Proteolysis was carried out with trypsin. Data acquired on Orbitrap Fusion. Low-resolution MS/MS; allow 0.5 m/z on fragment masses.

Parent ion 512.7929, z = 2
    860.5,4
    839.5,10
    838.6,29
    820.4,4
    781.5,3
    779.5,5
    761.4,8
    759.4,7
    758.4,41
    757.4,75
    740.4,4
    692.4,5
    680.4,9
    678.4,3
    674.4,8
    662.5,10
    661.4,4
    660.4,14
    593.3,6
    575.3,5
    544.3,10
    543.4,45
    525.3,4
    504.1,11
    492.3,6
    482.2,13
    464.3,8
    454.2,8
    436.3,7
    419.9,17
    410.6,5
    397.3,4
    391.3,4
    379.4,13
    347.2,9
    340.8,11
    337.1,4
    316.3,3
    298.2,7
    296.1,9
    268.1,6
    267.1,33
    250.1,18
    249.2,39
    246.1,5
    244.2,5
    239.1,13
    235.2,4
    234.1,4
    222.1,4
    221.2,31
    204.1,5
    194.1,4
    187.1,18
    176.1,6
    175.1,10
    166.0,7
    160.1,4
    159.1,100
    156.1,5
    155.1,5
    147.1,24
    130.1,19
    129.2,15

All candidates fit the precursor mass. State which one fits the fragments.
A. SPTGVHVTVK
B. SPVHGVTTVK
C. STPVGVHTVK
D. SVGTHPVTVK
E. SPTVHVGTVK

SVGTHPVTVK (D).

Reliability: almost certain
Annotated peaks:
y1-H2O 129.2
y1-NH3 130.1
y1 147.1
a2 159.1
b2 187.1
b3 244.2
y2 246.1
y6 2+ 340.8
y3 347.2
y7 2+ 391.3
y8 2+ 419.9
a5 454.2
b5-H2O 464.3
b5 482.2
precursor-H2O 2+ 504.1
y5-H2O 525.3
y5 543.4
y5 M+1 544.3
b7-H2O 660.4
b7-H2O M+1 661.4
y6-H2O 662.5
b7 678.4
y6 680.4
b8-H2O 761.4
b8 779.5
y7 781.5
y8-H2O 820.4
y8 838.6
y8 M+1 839.5
b9-H2O 860.5